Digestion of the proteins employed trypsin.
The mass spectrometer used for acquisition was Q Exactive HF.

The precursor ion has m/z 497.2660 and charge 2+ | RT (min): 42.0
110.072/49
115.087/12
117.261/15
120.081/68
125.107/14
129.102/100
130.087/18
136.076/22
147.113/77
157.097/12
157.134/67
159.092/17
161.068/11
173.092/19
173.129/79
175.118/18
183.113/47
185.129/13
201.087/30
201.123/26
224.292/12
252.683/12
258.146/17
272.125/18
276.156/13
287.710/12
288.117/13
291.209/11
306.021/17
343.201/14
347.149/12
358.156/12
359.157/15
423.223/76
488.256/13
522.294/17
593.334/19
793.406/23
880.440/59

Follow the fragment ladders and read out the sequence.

The precursor is at m/z 497.2660, its charge is 2+, and its neutral mass is 992.517 Da.

y series, C-terminal residue first, counted from water plus a proton (19.018):
y1 147.113: +128.095 = K
y2 276.156: +129.043 = E
y3 423.223: +147.067 = F
y4 522.294: +99.071 = V
y5 593.334: +71.040 = A
y7 793.406: +200.072 = a gap that may be A + E (this step gives no order)
y8 880.440: +87.034 = S
From: last y ion; to: whole peptide (MH+); difference: 113.08 = L/I

So far the sequence reads LS[200.072]AVFEK, with masses in place of the unread parts. Leu and Ile weigh the same, so both are written L.

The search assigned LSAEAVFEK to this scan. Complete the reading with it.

200.072: AE, 200.080 by calculation
Calculated mass 992.518 Da; observed 992.517 Da.

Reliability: 0.99
Peak identities: 120.08: Imm-F, 129.10: y1-H2O+, 130.09: y1-NH3+, 147.11: y1+, 173.09: internal AE-CO, 173.13: a2+, 183.11: b2-H2O+, 201.09: internal AE, 201.12: b2+, 258.15: y2-H2O+, 272.13: internal AEA, 276.16: y2+, 288.12: internal SAE, 359.16: internal SAEA, 423.22: y3+, 488.26: precursor-H2O++, 522.29: y4+, 593.33: y5+, 793.41: y7+, 880.44: y8+